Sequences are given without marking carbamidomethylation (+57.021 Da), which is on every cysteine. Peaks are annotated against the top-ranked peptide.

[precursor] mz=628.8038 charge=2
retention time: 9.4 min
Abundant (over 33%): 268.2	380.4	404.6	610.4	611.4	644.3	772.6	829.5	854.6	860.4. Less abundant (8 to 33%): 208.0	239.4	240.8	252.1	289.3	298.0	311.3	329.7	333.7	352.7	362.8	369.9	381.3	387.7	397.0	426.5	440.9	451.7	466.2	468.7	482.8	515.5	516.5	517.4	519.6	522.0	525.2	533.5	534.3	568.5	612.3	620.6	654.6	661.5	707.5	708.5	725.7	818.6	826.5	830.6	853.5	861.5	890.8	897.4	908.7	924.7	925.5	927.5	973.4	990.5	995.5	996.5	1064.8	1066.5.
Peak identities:
* 404.6 = y_4
* 533.5 = y_5 +E
* 661.5 = y_6 +Q
* 860.4 = y_8 +AQ
* 268.2 = b_2 +[Gln->pyro-Glu]-QR
* 853.5 = b_7
* 924.7 = b_8 +A
* 995.5 = b_9 +A
* 380.4 = b_3-NH3
* 707.5 = b_6-NH3
* 861.5 = y_8 13C
* 996.5 = b_9 13C
Proposed peptide: [Gln->pyro-Glu]-QREAQQEAASR, probability 0.95
Modifications: cyclisation to pyroglutamate on the N-terminus; Explained intensity: 28%; Protein's organism: Streptomyces lividans; Measured neutral mass: 1255.593 Da

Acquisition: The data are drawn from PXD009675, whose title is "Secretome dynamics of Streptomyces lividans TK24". The biological source of the sample is Streptomyces lividans TK24. Experimental condition: strain: TK24; material: culture supernatant (secretome); medium: minimal medium; time: late-log exponential phase; method: in-solution digestion. Proteins were proteolysed with trypsin. The data were collected using CID fragmentation. Low-resolution MS/MS; allow 0.5 m/z on fragment masses.